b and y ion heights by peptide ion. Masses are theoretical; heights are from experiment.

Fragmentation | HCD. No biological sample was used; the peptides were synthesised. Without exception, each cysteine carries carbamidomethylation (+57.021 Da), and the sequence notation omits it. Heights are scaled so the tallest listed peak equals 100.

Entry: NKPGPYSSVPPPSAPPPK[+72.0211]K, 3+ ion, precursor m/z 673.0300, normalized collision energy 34
147.113:20.9 "y1"
243.145:10.2 "b2"
319.697:4.4 "y5^2"
340.198:5.0 "b3"
347.229:3.7 "y2"
444.282:15.8 "y3"
447.258:20.4 "y8^2"
495.785:96.3 "y9^2"
514.264:3.8 "b10^2"
541.334:33.4 "y4"
544.311:88.4 "y10^2"
638.387:100.0 "y5"
709.424:8.1 "y6"
744.367:5.3 "b7"
796.456:8.8 "y7"
831.400:11.7 "b8"
893.509:60.4 "y8"
930.468:51.7 "b9"
990.562:46.3 "y9"
1087.615:32.7 "y10"

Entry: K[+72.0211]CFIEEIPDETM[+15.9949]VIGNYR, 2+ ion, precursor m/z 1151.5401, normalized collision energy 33
175.119:28.7 "y1"
338.182:3.9 "y2"
452.225:5.4 "y3"
509.247:17.5 "y4"
622.331:8.8 "y5"
721.399:6.9 "y6"
969.482:7.5 "y8"
1098.525:11.8 "y9"
1310.604:100.0 "y11"
1423.689:12.8 "y12"
1552.731:8.9 "y13"
1681.774:8.7 "y14"
1794.858:6.9 "y15"

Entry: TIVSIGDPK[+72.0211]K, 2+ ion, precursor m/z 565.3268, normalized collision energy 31
147.113:53.4 "y1"
215.139:100.0 "b2"
314.207:18.5 "b3"
347.229:21.3 "y2"
365.211:19.3 "y6^2"
401.239:8.3 "b4"
408.727:4.4 "y7^2"
444.282:88.0 "y3"
458.261:1.1 "y8^2"
514.324:1.9 "b5"
616.330:41.3 "y5"
729.414:21.5 "y6"
816.446:57.4 "y7"
915.515:55.9 "y8"

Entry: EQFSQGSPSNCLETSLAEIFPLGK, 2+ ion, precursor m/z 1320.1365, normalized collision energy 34
147.113:2.1 "y1"
204.134:23.8 "y2"
258.108:19.9 "b2"
317.218:8.8 "y3"
405.177:4.3 "b3"
414.271:100.0 "y4"
561.340:36.7 "y5"
674.424:6.3 "y6"
803.466:8.1 "y7"
874.503:13.9 "y8"
987.587:4.0 "y9"
1074.619:6.6 "y10"
1175.667:10.1 "y11"
1304.710:9.8 "y12"
1417.794:3.3 "y13"
1875.952:6.6 "y17"